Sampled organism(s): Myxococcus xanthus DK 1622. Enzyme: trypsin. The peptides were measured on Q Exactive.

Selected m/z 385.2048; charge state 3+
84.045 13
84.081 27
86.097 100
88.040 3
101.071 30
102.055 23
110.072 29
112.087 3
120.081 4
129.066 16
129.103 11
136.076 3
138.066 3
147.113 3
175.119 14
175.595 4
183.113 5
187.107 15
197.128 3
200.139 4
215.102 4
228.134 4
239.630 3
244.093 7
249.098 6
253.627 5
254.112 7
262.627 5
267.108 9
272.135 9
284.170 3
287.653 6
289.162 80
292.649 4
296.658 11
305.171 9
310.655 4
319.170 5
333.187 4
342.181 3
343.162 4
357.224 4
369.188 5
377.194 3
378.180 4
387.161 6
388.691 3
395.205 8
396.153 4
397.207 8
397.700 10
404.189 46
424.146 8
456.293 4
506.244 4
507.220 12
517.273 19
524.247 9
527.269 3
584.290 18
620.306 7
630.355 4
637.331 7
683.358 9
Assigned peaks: 175.12: y1 +R | 289.16: y2 +N | 404.19: y3 +N[Deamidated] | 517.27: y4 +I | 630.36: y5 +L | 395.21: b3 +KEH | 524.25: b4 +E | 262.63: b4^2+ | 637.33: b5 +L | 319.17: b5^2+ | 272.14: y2-17 | 387.16: y3-17 | 377.19: b3-18 | 378.18: b3-17 | 507.22: b4-17 | 254.11: b4-17^2+ | 620.31: b5-17 | 310.66: b5-17^2+ | 249.10: internal EH-18 | 267.11: internal EH | 343.16: internal IN[Deamidated]N | 396.15: internal EHE | 84.05: immonium E-18 | 84.08: immonium K-17 | 86.10: immonium L/I | 102.06: immonium E | 110.07: immonium H | 112.09: immonium R-17
Candidate: KEHELIN[Deamidated]NR
Probability correct: 0.99
Calculated mass: 1152.5887 Da
Cleavages seen: 6 of 8
From protein: Cyclic nucleotide-binding domain protein (MXAN_6248, Q1CYZ6)
Position in protein: 295-303
Organism: Myxococcus xanthus
Precursor neutral mass: 1152.593 Da
Residues the ladder does not order: K1-H3